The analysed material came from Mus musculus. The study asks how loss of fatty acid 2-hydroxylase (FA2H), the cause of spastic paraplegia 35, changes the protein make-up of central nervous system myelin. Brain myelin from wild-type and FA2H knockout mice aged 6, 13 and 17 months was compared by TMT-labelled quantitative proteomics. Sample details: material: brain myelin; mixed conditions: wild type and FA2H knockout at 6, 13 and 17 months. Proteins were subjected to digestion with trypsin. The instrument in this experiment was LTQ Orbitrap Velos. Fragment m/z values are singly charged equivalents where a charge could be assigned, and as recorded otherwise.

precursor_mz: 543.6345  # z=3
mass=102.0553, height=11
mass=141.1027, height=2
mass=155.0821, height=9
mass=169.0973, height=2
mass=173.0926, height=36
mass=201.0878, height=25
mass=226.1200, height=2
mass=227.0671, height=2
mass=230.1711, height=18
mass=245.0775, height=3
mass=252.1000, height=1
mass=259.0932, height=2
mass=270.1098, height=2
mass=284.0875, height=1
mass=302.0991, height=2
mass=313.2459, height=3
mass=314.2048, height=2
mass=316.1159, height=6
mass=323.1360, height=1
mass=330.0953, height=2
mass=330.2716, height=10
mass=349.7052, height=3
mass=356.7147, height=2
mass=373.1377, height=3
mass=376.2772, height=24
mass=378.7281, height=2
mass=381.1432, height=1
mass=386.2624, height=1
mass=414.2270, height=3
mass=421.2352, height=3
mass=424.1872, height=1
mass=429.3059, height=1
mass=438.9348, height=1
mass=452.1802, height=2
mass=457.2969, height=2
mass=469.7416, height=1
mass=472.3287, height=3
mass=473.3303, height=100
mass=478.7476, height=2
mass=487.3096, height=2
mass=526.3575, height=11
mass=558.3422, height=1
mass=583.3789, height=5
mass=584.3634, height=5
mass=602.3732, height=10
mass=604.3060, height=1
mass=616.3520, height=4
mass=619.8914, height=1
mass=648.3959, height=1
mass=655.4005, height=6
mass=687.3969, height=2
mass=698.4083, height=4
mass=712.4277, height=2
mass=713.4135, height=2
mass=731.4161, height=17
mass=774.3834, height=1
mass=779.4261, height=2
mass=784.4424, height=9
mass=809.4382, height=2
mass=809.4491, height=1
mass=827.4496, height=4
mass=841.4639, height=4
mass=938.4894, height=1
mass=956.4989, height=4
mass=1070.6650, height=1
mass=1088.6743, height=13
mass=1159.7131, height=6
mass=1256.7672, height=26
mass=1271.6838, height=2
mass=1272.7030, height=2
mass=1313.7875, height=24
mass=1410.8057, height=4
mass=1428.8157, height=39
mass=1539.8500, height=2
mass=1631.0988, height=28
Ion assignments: 473.3303: y2, 1428.8157: y9, 173.0926: a2, 1256.7672: y7, 201.0878: b2, 376.2772: y1, 1313.7875: y8, 230.1711: cleaved tag, 731.4161: y4, 1088.6743: y5, 102.0553: imm E, 526.3575: internal PAK(tmt), 602.3732: y3, 155.0821: internal GP, 784.4424: internal PAK(tmt)EE, 316.1159: b3, 1159.7131: y6, 655.4005: internal PAK(tmt)E, 583.3789: internal GPAK(tmt), 584.3634: y3-H2O, 1410.8057: y9-H2O, 616.3520: internal K(tmt)EE, 245.0775: internal ED, 373.1377: b4, 270.1098: internal DGP, 487.3096: internal K(tmt)E, 227.0671: internal ED-H2O, 452.1802: b5-H2O, 259.0932: internal EE, 141.1027: internal PA-CO, 1539.8500: y10-H2O, 169.0973: internal PA, 302.0991: internal EDG, 226.1200: internal GPA, 779.4261: y10 2+, 284.0875: internal EDG-H2O, 1070.6650: y5-H2O, 648.3959: y8-H2O 2+, 429.3059: internal AK(tmt)
Proposed sequence: AEDGPAK(tmt)EEPK(tmt) (near certain, 99%)
Mods: a TMT 6/10/11-plex tag on K7 and a TMT 6/10/11-plex tag on K11; Chemical formula: C65[13C]8H119N15[15N]2O24; Precursor mass error: -0.4 ppm; Matched intensity: 80%; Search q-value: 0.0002; Order not fixed by the main ion series: none